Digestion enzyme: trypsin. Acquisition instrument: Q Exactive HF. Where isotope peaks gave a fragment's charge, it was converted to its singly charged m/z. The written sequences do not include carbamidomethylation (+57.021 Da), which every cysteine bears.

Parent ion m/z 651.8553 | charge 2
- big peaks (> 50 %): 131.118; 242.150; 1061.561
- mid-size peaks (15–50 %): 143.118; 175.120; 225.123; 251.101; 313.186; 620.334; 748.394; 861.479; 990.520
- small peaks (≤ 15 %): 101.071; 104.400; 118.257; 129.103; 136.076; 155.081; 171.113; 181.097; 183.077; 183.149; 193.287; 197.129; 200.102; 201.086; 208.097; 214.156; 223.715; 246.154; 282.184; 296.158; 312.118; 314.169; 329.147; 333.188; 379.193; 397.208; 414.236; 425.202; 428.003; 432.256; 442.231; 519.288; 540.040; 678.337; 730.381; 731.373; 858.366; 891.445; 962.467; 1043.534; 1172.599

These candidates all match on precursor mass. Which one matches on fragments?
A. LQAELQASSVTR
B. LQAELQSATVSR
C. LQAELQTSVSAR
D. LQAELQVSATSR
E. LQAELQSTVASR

C, that is, LQAELQTSVSAR.

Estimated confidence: 0.99
Matched peaks: imm. Q at 101.071, y1 at 175.120, int. AE-H2O at 183.077, int. QA at 200.102, int. AE at 201.086, a2 at 214.156, b2-NH3 at 225.123, b2 at 242.150, y2 at 246.154, b3-NH3 at 296.158, b3 at 313.186, int. AEL at 314.169, int. QAE at 329.147, y3 at 333.188, a4 at 414.236, b4-NH3 at 425.202, y4 at 432.256, b4 at 442.231, y5 at 519.288, y6 at 620.334, y7-H2O at 730.381, y7-NH3 at 731.373, y7 at 748.394, y8 at 861.479, y9 at 990.520, y10 at 1061.561, y11-NH3 at 1172.599